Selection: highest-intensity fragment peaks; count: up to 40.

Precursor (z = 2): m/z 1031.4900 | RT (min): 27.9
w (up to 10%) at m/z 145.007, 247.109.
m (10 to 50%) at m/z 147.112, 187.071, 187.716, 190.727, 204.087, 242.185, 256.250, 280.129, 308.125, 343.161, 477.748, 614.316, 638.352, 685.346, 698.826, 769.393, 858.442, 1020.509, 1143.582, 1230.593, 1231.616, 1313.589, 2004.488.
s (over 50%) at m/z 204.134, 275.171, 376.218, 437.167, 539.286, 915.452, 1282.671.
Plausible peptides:
1. LKGEADAM(ox)SLDGGYVYTAGK | 0.99
Modifications: oxidation on M8; Calculated monoisotopic mass: 2060.9725 Da; Mass error: -3.4 ppm; Protein's organism: Homo sapiens
Peak annotations:
147.112  y1
187.071  GE internal
204.134  y2
242.185  b2
275.171  y3
343.161  LDGG internal
376.218  y4
539.286  y5
614.316  b6
638.352  y6
685.346  b7
858.442  y8
915.452  y9
1143.582  y11
1230.593  y12

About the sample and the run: Organism of origin: Homo sapiens. Sample details: material: lung tissue; clinical group: lung squamous cell carcinoma tumor; method: label-free LC-MS/MS, Q Exactive, basic reversed-phase fractionation; fraction: bRPLC fraction 03. The technique used to fragment the peptides was HCD.